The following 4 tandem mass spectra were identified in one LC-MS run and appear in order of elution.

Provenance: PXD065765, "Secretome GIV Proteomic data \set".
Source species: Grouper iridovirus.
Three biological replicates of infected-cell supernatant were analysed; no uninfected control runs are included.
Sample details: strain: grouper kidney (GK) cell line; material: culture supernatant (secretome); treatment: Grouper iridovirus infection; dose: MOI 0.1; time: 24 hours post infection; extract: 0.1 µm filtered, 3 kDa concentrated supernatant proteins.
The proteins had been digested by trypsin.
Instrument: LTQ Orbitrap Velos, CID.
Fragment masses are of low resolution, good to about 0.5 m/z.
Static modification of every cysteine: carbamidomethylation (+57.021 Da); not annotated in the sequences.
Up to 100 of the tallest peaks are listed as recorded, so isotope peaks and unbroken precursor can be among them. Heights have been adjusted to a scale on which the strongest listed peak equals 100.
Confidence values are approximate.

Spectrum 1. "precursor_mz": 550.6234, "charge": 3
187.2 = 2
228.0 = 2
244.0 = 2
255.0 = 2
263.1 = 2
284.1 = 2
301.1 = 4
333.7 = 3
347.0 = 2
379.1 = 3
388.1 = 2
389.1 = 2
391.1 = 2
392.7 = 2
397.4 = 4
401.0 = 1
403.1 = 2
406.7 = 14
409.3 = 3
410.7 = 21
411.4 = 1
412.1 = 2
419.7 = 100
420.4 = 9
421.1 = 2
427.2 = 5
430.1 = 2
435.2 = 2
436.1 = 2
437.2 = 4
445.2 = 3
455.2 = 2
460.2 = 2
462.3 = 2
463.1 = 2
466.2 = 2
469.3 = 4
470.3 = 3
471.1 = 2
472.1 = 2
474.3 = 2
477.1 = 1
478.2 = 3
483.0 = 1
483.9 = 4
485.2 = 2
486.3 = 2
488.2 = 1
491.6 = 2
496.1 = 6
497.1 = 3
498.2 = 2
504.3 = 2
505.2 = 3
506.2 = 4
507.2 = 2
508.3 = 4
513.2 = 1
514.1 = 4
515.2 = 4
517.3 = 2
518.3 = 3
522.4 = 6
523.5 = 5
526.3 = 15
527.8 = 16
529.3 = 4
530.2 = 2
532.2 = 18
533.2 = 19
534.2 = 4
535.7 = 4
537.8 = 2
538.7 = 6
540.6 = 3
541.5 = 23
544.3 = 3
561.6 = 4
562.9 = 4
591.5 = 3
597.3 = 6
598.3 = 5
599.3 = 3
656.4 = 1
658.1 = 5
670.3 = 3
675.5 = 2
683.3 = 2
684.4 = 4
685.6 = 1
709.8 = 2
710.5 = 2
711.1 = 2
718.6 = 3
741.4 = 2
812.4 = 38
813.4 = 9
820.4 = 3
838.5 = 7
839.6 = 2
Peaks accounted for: 301.1 is y3 +GPK; 469.3 is y5 +PA; 526.3 is y6 +G; 597.3 is y7 +A; 684.4 is y8 +S; 838.5 is y10 +PG; 419.7 is y10²⁺; 529.3 is b5; 683.3 is b7 +PG; 812.4 is b8 +E; 406.7 is b8²⁺; 508.3 is y6-H2O; 410.7 is y10-H2O²⁺; 813.4 is b8 M+1; 839.6 is y10 M+1
Candidate peptides: {"TIKGEPGEPGSAGPAGPK": "very high, 99%"}

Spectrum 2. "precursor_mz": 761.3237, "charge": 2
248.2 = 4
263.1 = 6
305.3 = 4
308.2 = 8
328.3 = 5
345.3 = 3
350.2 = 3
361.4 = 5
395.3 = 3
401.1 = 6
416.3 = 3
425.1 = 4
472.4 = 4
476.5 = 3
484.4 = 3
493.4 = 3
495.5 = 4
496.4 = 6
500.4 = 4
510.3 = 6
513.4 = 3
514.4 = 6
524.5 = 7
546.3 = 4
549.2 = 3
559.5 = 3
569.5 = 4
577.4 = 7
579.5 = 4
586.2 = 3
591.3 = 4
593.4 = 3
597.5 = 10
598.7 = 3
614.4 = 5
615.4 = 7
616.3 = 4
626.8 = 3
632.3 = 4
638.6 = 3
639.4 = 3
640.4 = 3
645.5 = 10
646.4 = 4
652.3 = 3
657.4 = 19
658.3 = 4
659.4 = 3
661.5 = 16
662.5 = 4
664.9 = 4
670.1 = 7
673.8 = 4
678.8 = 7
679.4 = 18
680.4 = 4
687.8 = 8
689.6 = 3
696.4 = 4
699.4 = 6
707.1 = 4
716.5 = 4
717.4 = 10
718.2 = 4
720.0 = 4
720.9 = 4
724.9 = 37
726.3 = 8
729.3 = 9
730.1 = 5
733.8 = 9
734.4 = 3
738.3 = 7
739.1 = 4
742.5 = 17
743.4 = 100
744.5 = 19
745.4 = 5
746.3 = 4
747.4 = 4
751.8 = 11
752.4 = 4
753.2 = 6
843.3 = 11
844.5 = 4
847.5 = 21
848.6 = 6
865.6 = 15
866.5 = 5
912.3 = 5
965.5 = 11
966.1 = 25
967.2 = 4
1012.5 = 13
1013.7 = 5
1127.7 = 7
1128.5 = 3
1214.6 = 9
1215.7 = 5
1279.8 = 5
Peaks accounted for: 308.2 is y2 +CE; 395.3 is y3 +S; 510.3 is y4 +D; 657.4 is y5 +M(+15.99); 843.3 is y7 +SV; 493.4 is b4; 679.4 is b6 +SV; 865.6 is b8 +SV; 1012.5 is b9 +M(+15.99); 1127.7 is b10 +D; 1214.6 is b11 +S; 738.3 is y6-H2O; 661.5 is b6-H2O; 847.5 is b8-H2O; 328.3 is a3; 658.3 is y5 M+1; 662.5 is b6-H2O M+1; 680.4 is b6 M+1; 844.5 is y7 M+1; 848.6 is b8-H2O M+1; 866.5 is b8 M+1; 1013.7 is b9 M+1; 1128.5 is b10 M+1; 1215.7 is b11 M+1
Candidate peptides: {"NQIHSVSVM(+15.99)DSCE": "very high, 99%"}

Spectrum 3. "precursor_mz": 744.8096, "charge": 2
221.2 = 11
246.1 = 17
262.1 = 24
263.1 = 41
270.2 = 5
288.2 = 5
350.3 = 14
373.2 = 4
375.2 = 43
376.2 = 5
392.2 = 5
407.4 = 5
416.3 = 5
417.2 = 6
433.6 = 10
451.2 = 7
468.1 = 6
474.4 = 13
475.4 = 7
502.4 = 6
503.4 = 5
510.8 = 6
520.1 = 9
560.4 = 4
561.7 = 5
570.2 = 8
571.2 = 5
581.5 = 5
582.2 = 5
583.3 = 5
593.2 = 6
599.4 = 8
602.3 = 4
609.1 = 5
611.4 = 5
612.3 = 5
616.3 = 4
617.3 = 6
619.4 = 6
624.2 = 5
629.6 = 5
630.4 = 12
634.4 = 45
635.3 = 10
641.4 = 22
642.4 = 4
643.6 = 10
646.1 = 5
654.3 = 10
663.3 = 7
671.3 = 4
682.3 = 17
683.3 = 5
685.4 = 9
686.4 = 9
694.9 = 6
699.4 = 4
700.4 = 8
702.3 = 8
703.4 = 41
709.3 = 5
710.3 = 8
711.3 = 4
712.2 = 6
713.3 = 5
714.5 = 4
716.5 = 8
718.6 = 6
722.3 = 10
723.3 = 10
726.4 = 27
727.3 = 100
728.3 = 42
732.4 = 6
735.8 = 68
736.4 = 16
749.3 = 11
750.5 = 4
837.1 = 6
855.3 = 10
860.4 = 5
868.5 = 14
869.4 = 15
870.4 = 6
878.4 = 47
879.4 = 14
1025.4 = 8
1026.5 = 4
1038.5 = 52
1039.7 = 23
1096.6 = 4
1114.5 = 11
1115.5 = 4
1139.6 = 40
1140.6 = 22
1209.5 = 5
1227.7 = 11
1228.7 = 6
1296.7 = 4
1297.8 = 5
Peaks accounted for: 262.1 is y2 +SR; 375.2 is y3 +L; 474.4 is y4 +V; 634.4 is y5 +C; 749.3 is y6 +D; 878.4 is y7 +E; 1038.5 is y8 +C; 520.1 is y8²⁺; 1139.6 is y9 +T; 570.2 is y9²⁺; 663.3 is y11²⁺ +GE; 221.2 is b2 +YG; 350.3 is b3 +E; 451.2 is b4 +T; 855.3 is b7 +CED; 1114.5 is b9 +CV; 616.3 is y5-H2O; 617.3 is y5-NH3; 732.4 is y6-NH3; 860.4 is y7-H2O; 654.3 is y11-H2O²⁺; 593.2 is b5-H2O; 722.3 is b6-H2O; 1209.5 is b10-H2O; 735.8 is precursor-H2O²⁺; 376.2 is y3 M+1; 635.3 is y5 M+1; 750.5 is y6 M+1; 879.4 is y7 M+1; 1115.5 is b9 M+1; 1140.6 is y9 M+1
Candidate peptides: {"YGETCEDCVLSR": "very high, 99%"}

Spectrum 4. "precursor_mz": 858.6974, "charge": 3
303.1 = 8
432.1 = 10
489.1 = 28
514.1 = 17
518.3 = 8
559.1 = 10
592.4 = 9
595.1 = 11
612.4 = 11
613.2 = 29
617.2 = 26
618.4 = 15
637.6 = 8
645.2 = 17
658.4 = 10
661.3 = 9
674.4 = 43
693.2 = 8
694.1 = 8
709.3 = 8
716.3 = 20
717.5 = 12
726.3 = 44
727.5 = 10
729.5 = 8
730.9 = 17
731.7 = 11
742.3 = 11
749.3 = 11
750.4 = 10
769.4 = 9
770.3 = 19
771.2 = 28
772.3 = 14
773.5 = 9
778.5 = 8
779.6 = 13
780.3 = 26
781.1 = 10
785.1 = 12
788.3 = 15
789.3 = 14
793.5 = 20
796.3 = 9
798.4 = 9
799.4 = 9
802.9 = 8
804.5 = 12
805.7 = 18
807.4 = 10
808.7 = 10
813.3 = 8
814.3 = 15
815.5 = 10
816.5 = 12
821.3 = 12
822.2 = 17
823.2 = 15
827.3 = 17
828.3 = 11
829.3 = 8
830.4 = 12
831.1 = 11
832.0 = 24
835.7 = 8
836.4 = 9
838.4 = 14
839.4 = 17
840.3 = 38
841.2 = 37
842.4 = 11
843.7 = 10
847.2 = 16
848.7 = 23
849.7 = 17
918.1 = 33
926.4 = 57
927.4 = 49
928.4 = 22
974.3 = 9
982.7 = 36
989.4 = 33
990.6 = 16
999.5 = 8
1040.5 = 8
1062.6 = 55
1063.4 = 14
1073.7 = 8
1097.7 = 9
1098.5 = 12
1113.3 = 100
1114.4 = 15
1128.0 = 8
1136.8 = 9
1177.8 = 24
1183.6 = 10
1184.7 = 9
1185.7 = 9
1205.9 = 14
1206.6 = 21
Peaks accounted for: 303.1 is y3 +GVK; 661.3 is y6 +GWD; 821.3 is y7 +C; 989.4 is y9 +PA; 674.4 is y12²⁺ +SRD; 730.9 is y13²⁺ +L; 780.3 is y14²⁺ +V; 918.1 is y16²⁺ +DC; 982.7 is y17²⁺ +E; 1062.6 is y18²⁺ +C; 1113.3 is y19²⁺ +T; 1177.8 is y20²⁺ +E; 793.5 is b13²⁺; 1136.8 is b19²⁺; 990.6 is y9 M+1
Candidate peptides: {"YGETCEDCVLSRDPACGWDGVK": "very high, 99%"}